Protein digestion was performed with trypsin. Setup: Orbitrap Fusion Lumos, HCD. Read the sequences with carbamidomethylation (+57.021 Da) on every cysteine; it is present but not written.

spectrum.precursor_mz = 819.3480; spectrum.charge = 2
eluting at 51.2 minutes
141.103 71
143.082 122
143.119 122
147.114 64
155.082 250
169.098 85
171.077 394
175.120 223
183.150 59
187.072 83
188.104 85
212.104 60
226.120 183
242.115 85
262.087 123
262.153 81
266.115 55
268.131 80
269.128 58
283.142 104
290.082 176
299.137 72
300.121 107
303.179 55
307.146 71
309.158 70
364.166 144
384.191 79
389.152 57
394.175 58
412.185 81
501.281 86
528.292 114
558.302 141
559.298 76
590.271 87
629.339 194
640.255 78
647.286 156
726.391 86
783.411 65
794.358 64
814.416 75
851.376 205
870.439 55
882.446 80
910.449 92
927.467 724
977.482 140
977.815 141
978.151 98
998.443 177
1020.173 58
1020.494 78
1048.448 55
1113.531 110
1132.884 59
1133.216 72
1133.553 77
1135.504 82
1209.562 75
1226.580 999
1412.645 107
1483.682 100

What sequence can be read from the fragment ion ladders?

With a charge of 2+, the precursor at m/z 819.3480 amounts to 1636.681 Da as a neutral molecule.

For the y series, read from the C-terminus and start from water plus a proton (19.018):
y1 147.114: +128.096 = K
y2 307.146: +160.032 = C(+57.02)
y3 364.166: +57.020 = G
y5 590.271: +226.105 = a gap, perhaps E + P
y6 647.286: +57.015 = G
y7 794.358: +147.072 = F
y8 851.376: +57.018 = G
y9 998.443: +147.067 = F
y10 1135.504: +137.061 = H
Delta mass, final y ion to intact peptide (MH+): 502.18 = an unread stretch

Take a proton (1.007) as the start and read the b series from the N-terminus:
b2 290.082: +289.075 = a gap, perhaps C(+57.02) + E
b3 389.152: +99.070 = V
b5 640.255: +251.103 = a gap, perhaps H + N
b(n) 1048.448: +408.193 = an unread stretch

Across the two ladders, b 389.152 to the complement of y 1135.504: 114.04 = N

Putting the steps together: [289.075]VNHFGFG[226.105]GCK. This is not a full sequence.

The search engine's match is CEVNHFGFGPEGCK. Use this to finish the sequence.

289.075: C[+57.0215]E, 289.073 by calculation
226.105: PE, 226.095 by calculation
Whole peptide: calculated 1636.676 Da, measured 1636.681.

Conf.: confident
Matched peaks: 147.114 y1, 262.087 a2, 290.082 b2, 307.146 y2, 364.166 y3, 389.152 b3, 590.271 y5, 640.255 b5, 647.286 y6, 794.358 y7, 851.376 y8, 998.443 y9, 1048.448 b9, 1135.504 y10